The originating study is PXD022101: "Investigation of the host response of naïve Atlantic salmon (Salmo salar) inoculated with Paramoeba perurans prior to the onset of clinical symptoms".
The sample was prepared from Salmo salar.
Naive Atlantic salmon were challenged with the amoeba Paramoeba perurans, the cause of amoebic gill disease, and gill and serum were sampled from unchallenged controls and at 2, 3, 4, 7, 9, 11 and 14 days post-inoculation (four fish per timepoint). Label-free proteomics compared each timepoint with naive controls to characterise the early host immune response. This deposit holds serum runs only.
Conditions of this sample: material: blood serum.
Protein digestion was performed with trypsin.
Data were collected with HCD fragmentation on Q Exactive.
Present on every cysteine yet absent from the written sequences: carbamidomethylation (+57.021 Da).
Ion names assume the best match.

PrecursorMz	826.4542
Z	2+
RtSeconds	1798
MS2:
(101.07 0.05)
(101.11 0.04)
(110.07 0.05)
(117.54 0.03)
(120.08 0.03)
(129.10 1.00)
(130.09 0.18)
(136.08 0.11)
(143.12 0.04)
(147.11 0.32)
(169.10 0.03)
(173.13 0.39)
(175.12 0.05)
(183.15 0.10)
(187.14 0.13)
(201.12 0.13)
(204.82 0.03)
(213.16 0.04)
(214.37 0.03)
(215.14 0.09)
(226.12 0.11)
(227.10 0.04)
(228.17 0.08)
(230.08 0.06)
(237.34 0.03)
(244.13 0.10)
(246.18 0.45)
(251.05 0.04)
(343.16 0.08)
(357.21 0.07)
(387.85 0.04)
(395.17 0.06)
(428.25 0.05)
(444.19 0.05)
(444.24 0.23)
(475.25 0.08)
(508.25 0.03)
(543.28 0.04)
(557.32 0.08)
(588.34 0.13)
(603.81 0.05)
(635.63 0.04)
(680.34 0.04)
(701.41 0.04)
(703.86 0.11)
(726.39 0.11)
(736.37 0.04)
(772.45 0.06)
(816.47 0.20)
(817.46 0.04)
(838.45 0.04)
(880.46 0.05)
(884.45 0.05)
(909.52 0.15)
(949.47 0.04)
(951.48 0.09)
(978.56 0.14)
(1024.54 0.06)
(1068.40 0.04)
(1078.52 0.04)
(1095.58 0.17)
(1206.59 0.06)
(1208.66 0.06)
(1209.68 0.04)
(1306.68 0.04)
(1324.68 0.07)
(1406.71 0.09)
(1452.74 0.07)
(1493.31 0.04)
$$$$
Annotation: 147.11 y1, 246.18 y2, 475.25 y4, 588.34 y5, 701.41 y6, 772.45 y7, 909.52 y8, 1024.54 y9, 1095.58 y10, 1208.66 y11, 726.39 y13(2+), 201.12 b2, 444.24 b4, 557.32 b5, 880.46 b8, 951.48 b9, 1406.71 b13, 703.86 b13(2+), 129.10 y1-H2O, 130.09 y1-NH3, 228.17 y2-H2O, 1306.68 y12-NH3, 173.13 a2, 817.46 precursor-H2O(2+), 230.08 internal-ND, 244.13 internal-KD, 343.16 internal-LND, 357.21 internal-KDI, 428.25 internal-KDIA, 101.11 imm(K), 110.07 imm(H)
Proposed sequence: TVKDIADHAILNDVK - 0.99
Modifications: none; Theoretical neutral mass: 1650.8941 Da; Precursor error: -0.1 ppm; Share of listed intensity explained: 68%; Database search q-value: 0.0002; Source protein: Apolipoprotein B-100 isoform X1 (apobb.1, A0A1S3M8X5); Position in protein: 2362-2376; Taxon: Salmo salar; Order taken from the database: T1-V2, K3-D4, N12-D13